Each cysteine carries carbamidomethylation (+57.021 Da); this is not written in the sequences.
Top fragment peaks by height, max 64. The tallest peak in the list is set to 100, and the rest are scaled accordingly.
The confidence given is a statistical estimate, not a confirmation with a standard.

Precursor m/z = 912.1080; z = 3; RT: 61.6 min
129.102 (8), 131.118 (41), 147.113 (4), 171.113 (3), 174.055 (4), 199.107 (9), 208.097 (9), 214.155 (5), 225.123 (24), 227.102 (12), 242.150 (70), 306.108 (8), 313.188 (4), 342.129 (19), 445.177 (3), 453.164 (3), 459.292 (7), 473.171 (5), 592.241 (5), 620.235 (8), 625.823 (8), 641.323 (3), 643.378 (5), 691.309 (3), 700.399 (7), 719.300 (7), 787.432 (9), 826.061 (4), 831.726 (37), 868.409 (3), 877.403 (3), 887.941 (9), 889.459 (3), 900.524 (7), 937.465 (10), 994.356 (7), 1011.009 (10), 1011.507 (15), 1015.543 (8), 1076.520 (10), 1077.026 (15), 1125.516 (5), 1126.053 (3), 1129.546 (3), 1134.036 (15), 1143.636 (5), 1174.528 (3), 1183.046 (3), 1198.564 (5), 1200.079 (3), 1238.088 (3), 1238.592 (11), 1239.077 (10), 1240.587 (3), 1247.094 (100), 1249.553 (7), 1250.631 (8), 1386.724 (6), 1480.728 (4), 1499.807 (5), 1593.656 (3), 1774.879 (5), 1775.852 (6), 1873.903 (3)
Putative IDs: {"IQPEDMFVCDINEKDISGPSPSKK": 0.99}
Elemental formula: C117H188N30O41S2
Monoisotopic mass: 2733.2990 Da
Explained intensity: 72%
Bond coverage: 17 of 23
Taxon: Homo sapiens
Order taken from the database: I1-Q2, C9-D10, N12-E13, P19-S20, P21-K23
Assignments: 1247.094 = y22^2 | 242.150 = b2 | 831.726 = y22^3 | 225.123 = b2-NH3 | 342.129 = int. PED | 1011.507 = y18^2 13C | 1134.036 = y20^2 | 1077.026 = y19^2 13C | 227.102 = int. PE | 1011.009 = y18^2 | 1076.520 = y19^2 | 937.465 = y17^2 | 787.432 = y8 | 887.941 = y16^2 | 199.107 = int. PE-CO | 129.102 = y1-H2O | 620.235 = int. PEDMF | 1015.543 = y10 | 900.524 = y9 | 459.292 = y4 | 700.399 = y7 | 1386.724 = y13 | 214.155 = a2 | 1125.516 = y20-NH3^2 | 1198.564 = y21^2 | 473.171 = int. PEDM | 1774.879 = y16 | 1499.807 = y14 | 1143.636 = y11 | 643.378 = y6 | 147.113 = y1 | 313.188 = y6-H2O^2 | 1238.088 = y22-H2O^2

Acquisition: This sample is of Homo sapiens origin. Proteins were digested with trypsin. Fragmented by HCD.